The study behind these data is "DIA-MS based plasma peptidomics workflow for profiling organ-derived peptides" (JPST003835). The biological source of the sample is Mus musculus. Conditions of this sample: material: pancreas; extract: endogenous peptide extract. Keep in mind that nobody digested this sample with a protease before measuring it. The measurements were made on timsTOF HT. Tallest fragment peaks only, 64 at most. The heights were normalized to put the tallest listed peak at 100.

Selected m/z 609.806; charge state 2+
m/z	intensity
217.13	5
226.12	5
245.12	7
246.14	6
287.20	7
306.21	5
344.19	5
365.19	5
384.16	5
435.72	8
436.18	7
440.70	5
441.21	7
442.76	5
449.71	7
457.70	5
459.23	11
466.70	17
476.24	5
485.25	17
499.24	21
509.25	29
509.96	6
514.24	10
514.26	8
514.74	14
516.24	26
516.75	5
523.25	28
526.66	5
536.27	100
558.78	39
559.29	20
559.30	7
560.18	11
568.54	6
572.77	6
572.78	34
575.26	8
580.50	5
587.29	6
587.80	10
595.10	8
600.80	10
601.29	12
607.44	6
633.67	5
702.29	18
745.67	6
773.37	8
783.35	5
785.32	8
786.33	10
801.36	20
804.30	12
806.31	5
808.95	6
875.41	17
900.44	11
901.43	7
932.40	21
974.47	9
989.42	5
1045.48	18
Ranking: {"FPVDDDDKIVG-(amid)": 0.99}
PTMs: amidation on the C-terminus
Molecular formula: C54H83N13O19
Theoretical neutral mass: 1217.5928 Da
Bonds covered: 8 of 10
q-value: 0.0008
Measured neutral mass: 1217.597 Da
Stretches of unproven order: none
Ion assignments: 287.20 = y3, 875.41 = y8, 974.47 = y9, 536.27 = y10^2, 245.12 = b2, 344.19 = b3, 459.23 = b4, 804.30 = b7, 932.40 = b8, 466.70 = b8^2, 1045.48 = b9, 523.25 = b9^2, 572.78 = b10^2, 441.21 = b4-H2O, 457.70 = b8-H2O^2, 514.24 = b9-H2O^2, 514.74 = b9-NH3^2, 217.13 = a2, 600.80 = prec-H2O^2, 601.29 = prec-NH3^2